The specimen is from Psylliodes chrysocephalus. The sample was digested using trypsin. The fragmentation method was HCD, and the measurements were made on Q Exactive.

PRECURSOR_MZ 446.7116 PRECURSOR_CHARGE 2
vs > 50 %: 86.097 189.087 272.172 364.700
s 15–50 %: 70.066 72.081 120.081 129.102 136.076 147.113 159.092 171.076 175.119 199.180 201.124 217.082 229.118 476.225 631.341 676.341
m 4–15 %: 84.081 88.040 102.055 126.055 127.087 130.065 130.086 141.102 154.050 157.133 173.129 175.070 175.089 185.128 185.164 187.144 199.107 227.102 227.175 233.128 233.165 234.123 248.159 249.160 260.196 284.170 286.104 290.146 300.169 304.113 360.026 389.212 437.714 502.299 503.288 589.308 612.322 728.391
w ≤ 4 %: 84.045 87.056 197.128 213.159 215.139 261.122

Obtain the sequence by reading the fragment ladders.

With a charge of 2+, the precursor at m/z 446.7116 amounts to 891.409 Da as a neutral molecule.

Start at 19.018 (water plus a proton) and follow the y series from the C-terminus:
y1 175.119: +156.101 = R
y2 290.146: +115.027 = D
y3 476.225: +186.079 = W
y4 589.308: +113.083 = L/I
y5 676.341: +87.033 = S
Gap from the last y ion to MH+: 216.07 = a gap that may be D + T, or E + S (this step gives no order)

b ladder, read from the N-terminal end, beginning with a proton (1.007):
b2 217.082: +216.075 = a gap that may be D + T, or E + S (this step gives no order)
b3 304.113: +87.031 = S

Putting the steps together: [gap 216.075]SLWDR. This is not a full sequence. Each L may be isoleucine.

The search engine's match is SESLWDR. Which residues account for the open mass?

SE weighs 216.075, for the gap of 216.075.
Its calculated mass is 891.409 Da, and the precursor gives 891.409.

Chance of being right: 99%
Assigned peaks: Imm-L/I 86.097 | a_2 189.087 | b_2 217.082 | y_5 676.341 | y_1 175.119 | y_3 476.225 | Imm-W 159.092 | y_2 290.146 | b_3-H2O 286.104 | y_4 589.308 | b_3 304.113 | Imm-E 102.055 | Imm-D 88.040 | Imm-E-H2O 84.045